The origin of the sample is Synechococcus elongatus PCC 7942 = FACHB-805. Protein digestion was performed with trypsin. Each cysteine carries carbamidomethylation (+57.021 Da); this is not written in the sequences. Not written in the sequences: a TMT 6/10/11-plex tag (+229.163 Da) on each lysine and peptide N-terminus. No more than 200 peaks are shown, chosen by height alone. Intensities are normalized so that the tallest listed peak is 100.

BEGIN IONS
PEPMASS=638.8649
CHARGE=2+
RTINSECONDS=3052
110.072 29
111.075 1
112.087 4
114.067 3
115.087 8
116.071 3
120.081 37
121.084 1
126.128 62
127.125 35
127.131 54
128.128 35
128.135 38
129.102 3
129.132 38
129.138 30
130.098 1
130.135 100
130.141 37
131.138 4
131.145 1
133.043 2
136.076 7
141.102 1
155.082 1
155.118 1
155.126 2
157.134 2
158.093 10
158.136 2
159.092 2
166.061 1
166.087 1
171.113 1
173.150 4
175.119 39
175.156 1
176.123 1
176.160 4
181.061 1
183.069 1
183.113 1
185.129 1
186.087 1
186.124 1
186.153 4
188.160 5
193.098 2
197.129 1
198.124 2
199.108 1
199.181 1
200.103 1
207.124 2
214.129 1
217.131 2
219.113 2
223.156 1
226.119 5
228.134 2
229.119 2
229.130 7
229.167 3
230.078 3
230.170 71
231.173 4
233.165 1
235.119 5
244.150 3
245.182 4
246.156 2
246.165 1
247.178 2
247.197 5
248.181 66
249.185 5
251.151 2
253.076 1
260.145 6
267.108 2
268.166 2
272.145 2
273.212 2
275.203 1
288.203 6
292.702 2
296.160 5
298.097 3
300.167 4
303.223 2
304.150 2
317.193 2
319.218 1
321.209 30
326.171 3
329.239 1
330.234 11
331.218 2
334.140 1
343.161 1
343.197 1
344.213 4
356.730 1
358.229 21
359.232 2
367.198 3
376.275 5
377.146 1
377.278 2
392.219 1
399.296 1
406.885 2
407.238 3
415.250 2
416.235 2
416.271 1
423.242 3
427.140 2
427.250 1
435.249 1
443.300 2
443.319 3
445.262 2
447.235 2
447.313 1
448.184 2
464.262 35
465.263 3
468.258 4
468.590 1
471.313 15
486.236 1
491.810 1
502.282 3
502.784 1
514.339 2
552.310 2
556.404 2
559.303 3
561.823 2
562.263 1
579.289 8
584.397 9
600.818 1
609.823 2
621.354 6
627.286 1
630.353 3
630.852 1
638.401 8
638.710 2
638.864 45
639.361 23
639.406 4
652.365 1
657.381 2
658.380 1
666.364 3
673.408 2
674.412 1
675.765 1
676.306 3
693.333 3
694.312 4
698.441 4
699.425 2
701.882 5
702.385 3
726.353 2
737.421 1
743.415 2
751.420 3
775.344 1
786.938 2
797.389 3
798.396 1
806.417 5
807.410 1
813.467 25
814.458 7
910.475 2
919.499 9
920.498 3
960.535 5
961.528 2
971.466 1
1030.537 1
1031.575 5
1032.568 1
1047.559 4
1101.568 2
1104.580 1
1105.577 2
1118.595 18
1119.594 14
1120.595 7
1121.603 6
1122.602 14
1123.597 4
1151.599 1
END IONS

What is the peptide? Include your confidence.
1. QLINDFAAR 0.99

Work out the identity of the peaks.
112.087 -> R-NH3 immonium, 120.081 -> F immonium, 121.084 -> F immonium iso1, 126.128 -> reporter ion, 127.125 -> reporter ion, 127.131 -> reporter ion, 128.128 -> reporter ion, 128.135 -> reporter ion, 129.132 -> reporter ion, 129.138 -> reporter ion, 130.135 -> reporter ion, 130.141 -> reporter ion, 131.138 -> reporter ion, 131.145 -> reporter ion, 158.093 -> y1-NH3+, 175.119 -> y1+, 176.123 -> y1+ iso1, 229.130 -> y2-NH3+, 230.170 -> whole tag, 231.173 -> whole tag iso1, 246.156 -> y2+, 300.167 -> y3-NH3+, 317.193 -> y3+, 330.234 -> a1+, 334.140 -> DFA internal, 343.161 -> IND internal, 358.229 -> b1+, 359.232 -> b1+ iso1, 377.146 -> NDF internal, 443.319 -> a2+, 447.235 -> y4-NH3+, 448.184 -> NDFA internal, 464.262 -> y4+, 465.263 -> y4+ iso1, 471.313 -> b2+, 556.404 -> a3+, 562.263 -> y5-NH3+, 579.289 -> y5+, 584.397 -> b3+, 630.353 -> p-NH3++, 630.852 -> p-NH3++ iso1, 638.864 -> p++, 639.361 -> p++ iso1, 676.306 -> y6-NH3+, 693.333 -> y6+, 698.441 -> b4+, 806.417 -> y7+, 813.467 -> b5+, 919.499 -> y8+, 920.498 -> y8+ iso1, 960.535 -> b6+, 1031.575 -> b7+

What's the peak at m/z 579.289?
m/z 579.289 = y5+; the last 5 residues (DFAAR), charge 1+.